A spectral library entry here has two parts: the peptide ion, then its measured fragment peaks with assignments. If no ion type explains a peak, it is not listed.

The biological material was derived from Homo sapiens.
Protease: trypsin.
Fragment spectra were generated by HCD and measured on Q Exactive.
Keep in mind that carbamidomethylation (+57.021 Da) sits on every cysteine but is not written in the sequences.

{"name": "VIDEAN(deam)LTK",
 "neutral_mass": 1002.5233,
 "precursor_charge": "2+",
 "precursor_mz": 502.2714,
 "masses": [129.103,130.087,147.114,185.166,187.145,201.124,213.161,215.140,217.083,229.119,230.151,245.078,248.162,298.104,300.157,316.115,328.189,330.166,343.235,361.246,401.206,429.198,431.142,476.274,547.310,658.340,676.355,773.365,791.381,904.465],
 "heights": [9,4,8,89,1,4,13,1,6,8,5,21,20,2,3,14,1,2,2,17,4,1,30,12,11,2,14,6,100,19],
 "annotation": ["y1-H2O","y1-NH3","y1","a2","LT-CO internal","ID-CO internal","b2","LT internal","DE-CO internal","ID internal","y2-H2O","DE internal","y2","DEA-H2O internal","AN(deam)L internal","DEA internal","b3","y6-NH3^2+","y3-H2O","y3","AN(deam)LT internal","IDEA internal","DEAN(deam) internal","y4","y5","y6-H2O","y6","y7-H2O","y7","y8"]}
P(correct): 99%